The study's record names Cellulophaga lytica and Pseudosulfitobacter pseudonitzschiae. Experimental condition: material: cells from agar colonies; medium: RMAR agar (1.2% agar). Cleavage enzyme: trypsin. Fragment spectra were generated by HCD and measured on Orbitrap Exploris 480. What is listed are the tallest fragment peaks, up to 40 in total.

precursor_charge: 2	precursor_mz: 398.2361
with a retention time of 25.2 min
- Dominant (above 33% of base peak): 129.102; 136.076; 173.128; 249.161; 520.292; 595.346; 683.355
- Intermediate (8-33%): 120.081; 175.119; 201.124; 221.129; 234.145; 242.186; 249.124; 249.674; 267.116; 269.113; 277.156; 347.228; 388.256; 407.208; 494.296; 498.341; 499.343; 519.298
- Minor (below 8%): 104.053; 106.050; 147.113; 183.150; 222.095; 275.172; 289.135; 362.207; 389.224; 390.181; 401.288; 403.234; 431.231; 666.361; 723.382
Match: SLTFIKS
Assignment confidence: confident
Competing matches: none close
Chemical formula: C37H62N8O11
Calculated mass: 794.4538 Da
Precursor mass error: +4.8 ppm
Matched intensity: 32%
Bonds covered: 5 of 6
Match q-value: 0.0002
Taxon: Cellulophaga lytica
Measured neutral mass: 794.458 Da
Order not shown by the fragments: S1-L2
Fragment assignments: a(2) 173.128; y(5) 595.346; y(2) 234.145; b(2) 201.124; imm F 120.081; y(3) 347.228; y(4) 494.296; y(1) 106.050; prec-H2O++ 389.224; internal LTF 362.207; b(4)-H2O 431.231